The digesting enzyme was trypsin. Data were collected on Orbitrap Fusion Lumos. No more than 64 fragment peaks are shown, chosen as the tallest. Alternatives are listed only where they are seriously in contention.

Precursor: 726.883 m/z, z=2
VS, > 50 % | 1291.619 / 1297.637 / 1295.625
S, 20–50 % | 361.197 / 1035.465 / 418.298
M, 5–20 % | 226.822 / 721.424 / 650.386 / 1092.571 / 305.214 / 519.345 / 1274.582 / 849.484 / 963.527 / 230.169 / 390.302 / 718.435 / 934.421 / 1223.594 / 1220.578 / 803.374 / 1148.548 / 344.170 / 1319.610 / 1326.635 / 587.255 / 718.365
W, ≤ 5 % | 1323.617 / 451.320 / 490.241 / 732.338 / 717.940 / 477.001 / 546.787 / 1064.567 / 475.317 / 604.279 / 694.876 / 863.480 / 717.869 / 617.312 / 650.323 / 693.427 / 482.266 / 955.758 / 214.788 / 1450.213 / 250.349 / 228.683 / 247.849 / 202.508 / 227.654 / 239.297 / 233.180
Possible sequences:
1) (tmtpro)-LTMAQNEWR [0.99]
Monoisotopic mass: 1451.7516 Da | Bond coverage: 7 of 8 | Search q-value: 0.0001 | Stretches of unproven order: W8-R9
Labelled peaks: cleaved tag (305.214) | y2-NH3+ (344.170) | y2+ (361.197) | a1+ (390.302) | b1+ (418.298) | y3+ (490.241) | b2+ (519.345) | y4-NH3+ (587.255) | y4+ (604.279) | b3+ (650.386) | a4+ (693.427) | parent-H2O++ (717.869) | parent-NH3++ (718.365) | b4+ (721.424) | y5+ (732.338) | y6+ (803.374) | b5+ (849.484) | y7+ (934.421) | b6+ (963.527) | y8+ (1035.465) | a7+ (1064.567) | b7+ (1092.571)